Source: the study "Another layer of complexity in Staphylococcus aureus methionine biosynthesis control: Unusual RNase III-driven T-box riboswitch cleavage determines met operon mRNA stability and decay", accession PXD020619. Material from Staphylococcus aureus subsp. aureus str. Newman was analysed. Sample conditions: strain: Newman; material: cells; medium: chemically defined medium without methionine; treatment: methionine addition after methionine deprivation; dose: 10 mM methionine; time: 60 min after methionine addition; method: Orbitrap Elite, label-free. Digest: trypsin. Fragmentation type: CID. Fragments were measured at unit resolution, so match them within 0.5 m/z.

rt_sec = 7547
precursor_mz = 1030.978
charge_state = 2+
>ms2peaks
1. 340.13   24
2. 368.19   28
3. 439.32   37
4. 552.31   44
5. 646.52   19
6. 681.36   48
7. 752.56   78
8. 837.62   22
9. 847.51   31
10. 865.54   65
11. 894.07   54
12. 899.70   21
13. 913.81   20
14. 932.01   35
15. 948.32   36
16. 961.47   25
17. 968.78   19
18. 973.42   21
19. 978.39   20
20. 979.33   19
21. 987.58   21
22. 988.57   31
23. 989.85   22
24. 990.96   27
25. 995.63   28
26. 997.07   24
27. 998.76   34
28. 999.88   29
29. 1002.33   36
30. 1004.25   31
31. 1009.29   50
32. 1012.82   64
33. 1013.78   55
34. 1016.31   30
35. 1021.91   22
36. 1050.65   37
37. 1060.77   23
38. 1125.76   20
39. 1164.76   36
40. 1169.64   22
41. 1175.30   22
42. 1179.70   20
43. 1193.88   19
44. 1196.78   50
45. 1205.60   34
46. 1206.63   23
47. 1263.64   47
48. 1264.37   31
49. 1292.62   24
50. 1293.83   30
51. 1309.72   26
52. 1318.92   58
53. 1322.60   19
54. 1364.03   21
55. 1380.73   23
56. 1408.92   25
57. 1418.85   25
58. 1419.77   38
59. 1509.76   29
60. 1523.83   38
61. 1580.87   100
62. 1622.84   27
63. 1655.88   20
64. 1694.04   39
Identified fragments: {"y14": 1580.87, "y6": 752.56, "y7": 865.54, "b10": 1196.78, "y5": 681.36, "y4": 552.31, "y15": 1694.04, "y13": 1523.83, "y3": 439.32, "y9": 1050.65, "y10": 1164.76, "y15++": 847.51, "y11": 1293.83, "b13": 1509.76, "b2": 368.19, "b14": 1622.84, "b11": 1309.72, "y12": 1408.92, "b11-NH3": 1292.62, "a2": 340.13, "b12": 1380.73, "parent-H2O++": 1021.91, "b9": 1125.76, "b10-NH3": 1179.70}
Matches:
#1 (+57.02)-FYIGDDENNALAEITYR [more likely than not, 65%]
#2 something else [less likely, 35%]